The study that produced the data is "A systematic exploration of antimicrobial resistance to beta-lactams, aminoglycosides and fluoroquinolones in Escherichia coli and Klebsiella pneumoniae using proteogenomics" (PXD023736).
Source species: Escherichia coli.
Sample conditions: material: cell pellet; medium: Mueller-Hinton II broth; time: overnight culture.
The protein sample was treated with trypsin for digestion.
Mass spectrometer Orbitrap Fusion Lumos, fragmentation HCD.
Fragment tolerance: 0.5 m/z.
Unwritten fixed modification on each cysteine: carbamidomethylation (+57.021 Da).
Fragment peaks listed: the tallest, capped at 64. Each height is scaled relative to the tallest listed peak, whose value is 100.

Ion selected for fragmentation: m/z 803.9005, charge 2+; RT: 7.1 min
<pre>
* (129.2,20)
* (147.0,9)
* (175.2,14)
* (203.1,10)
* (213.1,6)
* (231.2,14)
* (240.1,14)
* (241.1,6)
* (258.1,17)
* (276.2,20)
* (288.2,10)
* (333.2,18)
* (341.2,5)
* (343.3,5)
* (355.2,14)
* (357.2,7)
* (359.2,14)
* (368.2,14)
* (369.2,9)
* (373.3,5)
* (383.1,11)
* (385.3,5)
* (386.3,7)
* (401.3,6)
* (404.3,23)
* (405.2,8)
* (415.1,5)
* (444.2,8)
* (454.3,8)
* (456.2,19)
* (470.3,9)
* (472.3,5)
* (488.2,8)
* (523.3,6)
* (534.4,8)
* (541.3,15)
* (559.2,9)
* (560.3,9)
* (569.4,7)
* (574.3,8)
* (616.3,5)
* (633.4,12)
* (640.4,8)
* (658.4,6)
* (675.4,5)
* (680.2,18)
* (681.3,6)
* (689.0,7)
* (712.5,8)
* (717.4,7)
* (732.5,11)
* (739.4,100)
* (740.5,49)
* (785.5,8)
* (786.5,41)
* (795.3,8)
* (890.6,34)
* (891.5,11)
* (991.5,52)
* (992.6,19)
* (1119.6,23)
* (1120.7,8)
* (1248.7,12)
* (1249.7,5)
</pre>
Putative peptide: TEQEKTSAVVEETR
Confidence in the match: 0.99
Chemical formula: C65H111N19O28 | Explained intensity: 45% | Bond coverage: 11 of 13 | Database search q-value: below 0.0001 | Source protein: Protein HemX (hemX, P09127) | Position in protein: 2-15 | Organism: Escherichia coli | Precursor neutral mass: 1605.786 Da | Order not shown by the fragments: T1-E2, S7-A8
Interpreted peaks:
mz,ion
175.2,y(1)
203.1,a(2)
213.1,b(2)-H2O
231.2,b(2)
258.1,y(2)-H2O
276.2,y(2)
341.2,b(3)-H2O
359.2,b(3)
405.2,y(3)
470.3,b(4)-H2O
488.2,b(4)
534.4,y(4)
560.3,y(10)²⁺
633.4,y(5)
689.0,y(12)²⁺
717.4,b(6)
732.5,y(6)
785.5,y(7)-H2O
786.5,y(7)-NH3 or b(7)-H2O
890.6,y(8)
891.5,y(8) 13C
991.5,y(9)
992.6,y(9) 13C
1119.6,y(10)
1120.7,y(10) 13C
1248.7,y(11)
1249.7,y(11) 13C